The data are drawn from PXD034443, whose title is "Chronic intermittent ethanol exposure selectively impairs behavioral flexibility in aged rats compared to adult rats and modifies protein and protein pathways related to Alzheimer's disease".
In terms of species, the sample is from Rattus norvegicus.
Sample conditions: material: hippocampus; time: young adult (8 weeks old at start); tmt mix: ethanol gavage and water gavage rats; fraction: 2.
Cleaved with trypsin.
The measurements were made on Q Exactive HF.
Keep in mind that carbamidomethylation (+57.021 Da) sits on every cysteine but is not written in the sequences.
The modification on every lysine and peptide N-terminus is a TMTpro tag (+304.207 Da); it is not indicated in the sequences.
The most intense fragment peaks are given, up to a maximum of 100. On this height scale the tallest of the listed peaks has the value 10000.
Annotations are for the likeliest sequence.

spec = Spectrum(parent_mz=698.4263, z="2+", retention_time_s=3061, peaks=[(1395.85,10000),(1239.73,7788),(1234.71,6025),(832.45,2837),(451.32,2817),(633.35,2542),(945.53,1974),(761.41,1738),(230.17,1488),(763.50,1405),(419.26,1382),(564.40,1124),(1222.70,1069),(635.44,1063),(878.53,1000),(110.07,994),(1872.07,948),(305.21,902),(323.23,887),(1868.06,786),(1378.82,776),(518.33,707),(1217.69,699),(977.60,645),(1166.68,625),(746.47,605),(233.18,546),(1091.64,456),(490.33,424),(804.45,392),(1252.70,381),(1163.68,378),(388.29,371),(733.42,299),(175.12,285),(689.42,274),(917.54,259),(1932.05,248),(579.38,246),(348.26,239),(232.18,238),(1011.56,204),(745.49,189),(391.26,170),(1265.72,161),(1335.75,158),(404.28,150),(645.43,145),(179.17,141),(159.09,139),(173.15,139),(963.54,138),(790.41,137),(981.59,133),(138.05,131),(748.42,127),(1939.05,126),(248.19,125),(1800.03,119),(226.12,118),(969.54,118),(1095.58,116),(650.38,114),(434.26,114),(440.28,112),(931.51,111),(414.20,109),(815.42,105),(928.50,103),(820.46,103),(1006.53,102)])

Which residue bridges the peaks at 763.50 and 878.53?
That is a gap of 115.03, so it matches aspartate (D) (residue mass 115.03).

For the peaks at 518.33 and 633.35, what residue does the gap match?
The gap is 115.02, which matches aspartate (D), residue mass 115.03.

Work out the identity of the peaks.
intact tag	305.21
a1	391.26
int VDQA	414.20
b1	419.26
y1	451.32
a2	490.33
b2	518.33
y2	564.40
b3	633.35
y3	635.44
prec-H2O^2	689.42
a4	733.42
y4-H2O	745.49
y4-NH3	746.47
b4	761.41
y4	763.50
a5	804.45
b5-NH3	815.42
b5	832.45
y5	878.53
a6	917.54
b6-NH3	928.50
b6	945.53
y6	977.60
prec	1395.85

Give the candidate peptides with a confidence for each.
NVDQAIK
Assignment confidence: 99%
Close rivals: none found